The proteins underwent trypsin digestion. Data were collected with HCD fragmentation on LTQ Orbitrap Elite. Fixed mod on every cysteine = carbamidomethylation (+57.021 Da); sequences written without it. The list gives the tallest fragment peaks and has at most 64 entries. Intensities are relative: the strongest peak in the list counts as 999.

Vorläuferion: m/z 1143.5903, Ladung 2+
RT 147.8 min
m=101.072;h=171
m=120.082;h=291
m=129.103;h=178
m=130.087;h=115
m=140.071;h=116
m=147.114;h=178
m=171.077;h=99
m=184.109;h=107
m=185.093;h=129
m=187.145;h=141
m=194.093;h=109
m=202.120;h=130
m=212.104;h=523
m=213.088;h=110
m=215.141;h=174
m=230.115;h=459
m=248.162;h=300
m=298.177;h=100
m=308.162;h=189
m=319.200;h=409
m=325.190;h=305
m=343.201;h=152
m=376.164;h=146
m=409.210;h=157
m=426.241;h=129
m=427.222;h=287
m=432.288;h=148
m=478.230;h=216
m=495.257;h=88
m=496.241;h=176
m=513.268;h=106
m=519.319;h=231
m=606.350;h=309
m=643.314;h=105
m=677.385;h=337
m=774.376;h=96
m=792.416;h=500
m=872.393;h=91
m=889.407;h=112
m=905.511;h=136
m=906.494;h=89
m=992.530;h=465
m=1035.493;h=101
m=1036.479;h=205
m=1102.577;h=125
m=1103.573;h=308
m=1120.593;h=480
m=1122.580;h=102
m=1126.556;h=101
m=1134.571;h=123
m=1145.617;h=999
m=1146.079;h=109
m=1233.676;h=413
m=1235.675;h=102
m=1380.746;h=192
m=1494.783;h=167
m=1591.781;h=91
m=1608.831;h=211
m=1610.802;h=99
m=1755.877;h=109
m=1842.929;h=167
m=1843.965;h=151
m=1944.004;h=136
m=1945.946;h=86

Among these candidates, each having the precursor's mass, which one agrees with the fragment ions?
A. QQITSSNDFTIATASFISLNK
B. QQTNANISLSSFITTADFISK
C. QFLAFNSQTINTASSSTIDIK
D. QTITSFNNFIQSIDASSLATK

QTITSFNNFIQSIDASSLATK, listed as D. Matched b and y ions stand at 1 for A, 1 for B, 2 for C and 19 for D.

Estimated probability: 99%
Fragment assignments: 147.114 (y1), 248.162 (y2), 319.200 (y3), 432.288 (y4), 519.319 (y5), 606.350 (y6), 677.385 (y7), 792.416 (y8), 905.511 (y9), 992.530 (y10), 1120.593 (y11), 1233.676 (y12), 1380.746 (y13), 1608.831 (y15), 1842.929 (y17), 1944.004 (y18), 230.115 (b2), 343.201 (b3), 1494.783 (b13), 129.103 (y1-H2O), 130.087 (y1-NH3), 1102.577 (y11-H2O), 1103.573 (y11-NH3), 212.104 (b2-H2O), 213.088 (b2-NH3), 325.190 (b3-H2O), 426.241 (b4-H2O), 427.222 (b4-NH3), 513.268 (b5-H2O), 774.376 (b7-H2O), 889.407 (b8-NH3), 1035.493 (b9-H2O), 1036.479 (b9-NH3), 1591.781 (b14-H2O), 101.072 (a1), 202.120 (a2), 187.145 (internal-TI-CO), 215.141 (internal-TI), 376.164 (internal-FNN), 120.082 (imm F)